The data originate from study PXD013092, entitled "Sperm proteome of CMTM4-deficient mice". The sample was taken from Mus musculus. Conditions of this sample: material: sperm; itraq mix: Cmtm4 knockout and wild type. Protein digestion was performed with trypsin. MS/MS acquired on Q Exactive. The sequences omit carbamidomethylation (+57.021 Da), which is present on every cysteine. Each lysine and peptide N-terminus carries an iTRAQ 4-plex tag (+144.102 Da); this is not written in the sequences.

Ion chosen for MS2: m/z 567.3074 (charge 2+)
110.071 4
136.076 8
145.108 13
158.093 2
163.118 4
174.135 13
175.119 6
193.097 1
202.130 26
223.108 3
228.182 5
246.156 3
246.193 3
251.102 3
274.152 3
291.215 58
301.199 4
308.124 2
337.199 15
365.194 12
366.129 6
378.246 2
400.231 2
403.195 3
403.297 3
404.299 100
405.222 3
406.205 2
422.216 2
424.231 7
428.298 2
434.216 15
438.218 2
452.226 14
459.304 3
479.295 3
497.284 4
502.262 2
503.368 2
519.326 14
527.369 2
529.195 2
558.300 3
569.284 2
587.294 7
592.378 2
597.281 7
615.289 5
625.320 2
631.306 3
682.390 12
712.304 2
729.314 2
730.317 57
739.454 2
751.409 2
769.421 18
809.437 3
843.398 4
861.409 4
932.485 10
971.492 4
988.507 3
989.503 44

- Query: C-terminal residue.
  K, that is, lysine.

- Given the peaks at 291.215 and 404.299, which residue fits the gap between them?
  The spacing comes out at 113.084. That corresponds to leucine or isoleucine (L/I), residue mass 113.084.

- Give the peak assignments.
  291.215  y(1)
404.299  y(2)
519.326  y(3)
682.390  y(4)
769.421  y(5)
932.485  y(6)
202.130  b(1)
365.194  b(2)
452.226  b(3)
615.289  b(4)
730.317  b(5)
843.398  b(6)
751.409  y(5)-H2O
434.216  b(3)-H2O
597.281  b(4)-H2O
712.304  b(5)-H2O
174.135  a(1)
337.199  a(2)
424.231  a(3)
587.294  a(4)
558.300  parent-H2O++
223.108  internal YS-CO
251.102  internal YS
366.129  internal SYD
529.195  internal YSYD
136.076  immonium Y
145.108  tag ion

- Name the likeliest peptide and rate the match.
  GYSYDLK (confidence 99%)

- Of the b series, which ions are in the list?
  b1, b2, b3, b4, b5 and b6.

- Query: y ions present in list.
  y1, y2, y3, y4, y5 and y6.

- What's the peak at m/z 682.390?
  Assignment for m/z 682.390: y(4), i.e. the last 4 residues (YDLK), charge 1+.

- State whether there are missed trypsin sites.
  No site was missed.